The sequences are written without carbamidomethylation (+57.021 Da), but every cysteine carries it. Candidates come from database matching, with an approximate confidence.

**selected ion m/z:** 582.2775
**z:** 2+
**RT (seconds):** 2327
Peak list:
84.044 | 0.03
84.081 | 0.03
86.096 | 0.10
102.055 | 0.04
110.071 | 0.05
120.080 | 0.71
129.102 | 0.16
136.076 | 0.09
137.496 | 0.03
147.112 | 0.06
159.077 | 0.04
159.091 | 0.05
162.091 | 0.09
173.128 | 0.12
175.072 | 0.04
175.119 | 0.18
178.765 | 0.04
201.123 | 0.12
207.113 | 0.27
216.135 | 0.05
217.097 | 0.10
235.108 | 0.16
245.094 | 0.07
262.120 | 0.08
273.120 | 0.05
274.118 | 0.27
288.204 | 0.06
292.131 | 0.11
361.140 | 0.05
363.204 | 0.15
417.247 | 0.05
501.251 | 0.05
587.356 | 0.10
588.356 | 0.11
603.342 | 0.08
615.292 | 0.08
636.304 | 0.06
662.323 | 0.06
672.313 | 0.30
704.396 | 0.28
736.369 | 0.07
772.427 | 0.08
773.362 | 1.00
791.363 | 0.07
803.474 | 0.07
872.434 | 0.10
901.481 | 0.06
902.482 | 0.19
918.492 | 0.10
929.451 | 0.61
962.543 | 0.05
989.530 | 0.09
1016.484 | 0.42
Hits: {"FSGVTGNYYR": 0.99}
Modifications: none; Explained intensity: 64%; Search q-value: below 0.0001; Order not shown by the fragments: none
Fragment ions: {"120.080": "F immonium", "136.076": "Y immonium", "159.077": "int(TG)", "173.128": "int(VT-CO)", "175.119": "y1", "201.123": "int(VT)", "207.113": "a2", "217.097": "b2-H2O", "235.108": "b2", "273.120": "int(TGN)", "274.118": "b3-H2O", "292.131": "b3", "501.251": "y3", "615.292": "y4", "672.313": "y5", "773.362": "y6", "872.434": "y7", "929.451": "y8", "1016.484": "y9"}

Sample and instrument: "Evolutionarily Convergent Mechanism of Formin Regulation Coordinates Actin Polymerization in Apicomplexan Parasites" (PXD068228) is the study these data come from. The biological material was derived from Toxoplasma gondii ME49. Sample conditions: strain: ME49; extract: in-gel tryptic digest. Protein cleavage by trypsin. Instrument used: Orbitrap Eclipse.